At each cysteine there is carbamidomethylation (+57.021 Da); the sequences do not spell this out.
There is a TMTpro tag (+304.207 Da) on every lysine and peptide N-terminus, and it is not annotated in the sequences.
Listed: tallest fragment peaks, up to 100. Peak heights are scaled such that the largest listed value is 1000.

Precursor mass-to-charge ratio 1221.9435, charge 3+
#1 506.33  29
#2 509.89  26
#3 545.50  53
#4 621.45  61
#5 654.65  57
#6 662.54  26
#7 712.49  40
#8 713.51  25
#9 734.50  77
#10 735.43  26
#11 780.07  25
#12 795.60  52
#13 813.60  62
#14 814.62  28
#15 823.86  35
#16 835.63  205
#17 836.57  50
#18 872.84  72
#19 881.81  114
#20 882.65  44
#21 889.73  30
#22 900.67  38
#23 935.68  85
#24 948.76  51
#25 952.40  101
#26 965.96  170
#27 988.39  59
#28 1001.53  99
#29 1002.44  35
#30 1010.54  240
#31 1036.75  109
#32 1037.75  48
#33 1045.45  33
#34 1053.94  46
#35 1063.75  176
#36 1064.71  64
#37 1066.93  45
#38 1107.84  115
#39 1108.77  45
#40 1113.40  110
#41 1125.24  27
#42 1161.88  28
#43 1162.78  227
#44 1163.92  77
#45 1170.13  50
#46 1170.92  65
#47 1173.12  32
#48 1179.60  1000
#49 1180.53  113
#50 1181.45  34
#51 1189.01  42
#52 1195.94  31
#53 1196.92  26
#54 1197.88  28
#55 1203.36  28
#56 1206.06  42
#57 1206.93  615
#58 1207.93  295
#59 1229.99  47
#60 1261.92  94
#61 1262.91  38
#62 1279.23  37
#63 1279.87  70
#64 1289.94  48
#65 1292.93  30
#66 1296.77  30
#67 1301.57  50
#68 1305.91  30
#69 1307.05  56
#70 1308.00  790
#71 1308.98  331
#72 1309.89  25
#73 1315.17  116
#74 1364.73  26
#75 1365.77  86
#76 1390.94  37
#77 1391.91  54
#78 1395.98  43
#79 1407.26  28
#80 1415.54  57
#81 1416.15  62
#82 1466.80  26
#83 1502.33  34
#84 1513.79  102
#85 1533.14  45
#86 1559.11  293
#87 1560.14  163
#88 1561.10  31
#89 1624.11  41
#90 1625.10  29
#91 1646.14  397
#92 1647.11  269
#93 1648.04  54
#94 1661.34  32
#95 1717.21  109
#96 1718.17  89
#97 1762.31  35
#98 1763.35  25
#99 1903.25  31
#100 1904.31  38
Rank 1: QTQSWTAVTPQQTWASPAEVVDLTLDEDSR [0.99]
PTMs: only the fixed ones
Calculated monoisotopic mass: 3662.8025 Da
Precursor mass error: +1.7 ppm
Taxon: Homo sapiens
Precursor neutral mass: 3662.809 Da
Peak labels: 621.45: y5 | 734.50: y6 | 735.43: y6 13C | 823.86: y15^2 | 835.63: y7 | 836.57: y7 13C | 881.81: b13^2 | 935.68: b5 | 948.76: y8 | 952.40: y17^2 | 1036.75: b6 | 1037.75: b6 13C | 1053.94: b16^2 | 1063.75: y9 | 1064.71: y9 13C | 1066.93: y19^2 | 1107.84: b7 | 1108.77: b7 13C | 1162.78: y10 | 1163.92: y10 13C | 1206.93: b8 | 1207.93: b8 13C | 1229.99: y22^2 | 1261.92: y11 | 1262.91: y11 13C | 1289.94: b9-18 | 1301.57: b21^2 | 1308.00: b9 | 1308.98: b9 13C | 1390.94: y12 | 1415.54: b23^2 | 1533.14: b11 | 1559.11: y14 | 1560.14: y14 13C | 1646.14: y15 | 1647.11: y15 13C | 1717.21: y16 | 1718.17: y16 13C | 1762.31: b13 | 1763.35: b13 13C | 1903.25: y17 | 1904.31: y17 13C

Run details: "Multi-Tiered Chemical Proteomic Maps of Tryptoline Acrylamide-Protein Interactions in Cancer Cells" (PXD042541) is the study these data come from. In terms of species, the sample is from Homo sapiens. Conditions of this sample: strain: Ramos; material: cells. Protease used: trypsin. Fragment ions were generated by CID. Fragments were measured at unit resolution, so match them within 0.5 m/z.